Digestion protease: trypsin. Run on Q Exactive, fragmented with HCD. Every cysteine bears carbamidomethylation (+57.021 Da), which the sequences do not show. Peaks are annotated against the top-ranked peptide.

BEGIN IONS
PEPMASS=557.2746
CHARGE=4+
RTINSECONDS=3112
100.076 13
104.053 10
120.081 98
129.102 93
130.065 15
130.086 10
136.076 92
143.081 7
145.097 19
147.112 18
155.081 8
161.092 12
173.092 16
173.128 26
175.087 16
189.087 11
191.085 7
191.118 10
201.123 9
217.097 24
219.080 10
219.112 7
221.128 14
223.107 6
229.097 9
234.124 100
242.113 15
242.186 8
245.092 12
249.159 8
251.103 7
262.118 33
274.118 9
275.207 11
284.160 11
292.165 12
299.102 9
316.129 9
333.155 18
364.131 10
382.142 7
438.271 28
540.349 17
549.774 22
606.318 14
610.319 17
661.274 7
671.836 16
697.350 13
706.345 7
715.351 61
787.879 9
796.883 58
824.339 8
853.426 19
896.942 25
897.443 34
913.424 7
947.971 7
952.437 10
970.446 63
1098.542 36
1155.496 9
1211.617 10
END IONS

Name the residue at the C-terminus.
Lysine [K].

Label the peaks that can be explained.
y1 +K at 147.112, y2 +K at 275.207, y3 +Y at 438.271, y5 +GD at 610.319, y6 +S at 697.350, y8 +DT at 913.424, y9 +G at 970.446, y10 +K at 1098.542, y10²⁺ at 549.774, y11 +I at 1211.617, y11²⁺ at 606.318, y12²⁺ +M at 671.836, y13²⁺ +S at 715.351, y14²⁺ +Y at 796.883, y15²⁺ +L at 853.426, y16²⁺ +S at 896.942, b2 +NF at 262.118, b3 +A at 333.155, y1-H2O at 129.102, y1-NH3 at 130.086, y9-H2O at 952.437, y14-H2O²⁺ at 787.879, b2-NH3 at 245.092, b3-NH3 at 316.129, a2 at 234.124, internal-AT-CO at 145.097, internal-AT-H2O at 155.081, internal-TS-CO at 161.092, internal-AT at 173.092, internal-SL-CO at 173.128, internal-TS at 189.087, internal-SM-CO at 191.085, internal-FA-CO at 191.118, internal-SL at 201.123, internal-SM at 219.080, internal-FA at 219.112, internal-YS-CO at 223.107, internal-IK at 242.186, internal-YS at 251.103, internal-YK at 292.165, internal-YSM-H2O at 364.131, internal-YSM at 382.142, immonium M at 104.053, immonium F at 120.081, immonium Y at 136.076, y16²⁺ 13C at 897.443

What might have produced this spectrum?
{"NFATSLYSMIKGDTSGDYKK": "secure"}

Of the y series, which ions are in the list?
y1, y2, y3, y5, y6, y8, y9, y10, y11, y12, y13, y14, y15 and y16.

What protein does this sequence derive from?
Annexin A5 (ANXA5, P08758), residues 291 to 310.